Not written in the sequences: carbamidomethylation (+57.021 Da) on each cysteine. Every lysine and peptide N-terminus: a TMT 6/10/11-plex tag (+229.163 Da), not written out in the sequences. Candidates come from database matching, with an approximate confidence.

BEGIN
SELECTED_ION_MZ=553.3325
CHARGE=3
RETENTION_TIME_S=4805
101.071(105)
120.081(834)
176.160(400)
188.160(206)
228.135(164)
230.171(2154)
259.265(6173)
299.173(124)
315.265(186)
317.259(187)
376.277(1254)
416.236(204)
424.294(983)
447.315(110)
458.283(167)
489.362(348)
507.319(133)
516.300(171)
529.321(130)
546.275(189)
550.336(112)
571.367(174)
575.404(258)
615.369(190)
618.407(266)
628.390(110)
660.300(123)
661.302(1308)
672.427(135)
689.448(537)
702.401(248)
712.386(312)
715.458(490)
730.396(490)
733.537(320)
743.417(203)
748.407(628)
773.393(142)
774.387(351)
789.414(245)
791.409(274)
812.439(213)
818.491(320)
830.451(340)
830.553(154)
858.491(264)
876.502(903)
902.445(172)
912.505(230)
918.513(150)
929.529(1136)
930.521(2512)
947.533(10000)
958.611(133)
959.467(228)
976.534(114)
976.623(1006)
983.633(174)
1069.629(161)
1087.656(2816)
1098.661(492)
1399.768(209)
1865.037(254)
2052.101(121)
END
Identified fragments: 376.277 y1 +K, 489.362 y2 +L, 618.407 y3 +E, 715.458 y4 +P, 458.283 b2 +EV, 571.367 b3 +L, 628.390 b4 +G, 743.417 b5 +D, 830.451 b6 +S, 812.439 b6-H2O, 230.171 intact tag
Best hit: EVLGDSLPELK
How sure: 90%
Could also be: -
Mods: only the fixed ones
Elemental formula: C69[13C]8H130N14[15N]2O23
Theoretical neutral mass: 1656.9704 Da
Explained intensity: 13%
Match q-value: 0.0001
Protein: Ribonuclease PH (rph, P28619)
Species: Bacillus subtilis
Observed mass: 1656.976 Da
Residues whose order the peaks leave open: E1-V2

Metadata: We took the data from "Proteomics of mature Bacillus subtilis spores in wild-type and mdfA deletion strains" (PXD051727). Sample origin: Bacillus subtilis PY79. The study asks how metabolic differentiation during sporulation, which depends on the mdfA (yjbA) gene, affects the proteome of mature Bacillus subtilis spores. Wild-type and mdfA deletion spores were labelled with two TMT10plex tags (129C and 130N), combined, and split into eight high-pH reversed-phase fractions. enzyme=trypsin. Measured on Orbitrap Fusion.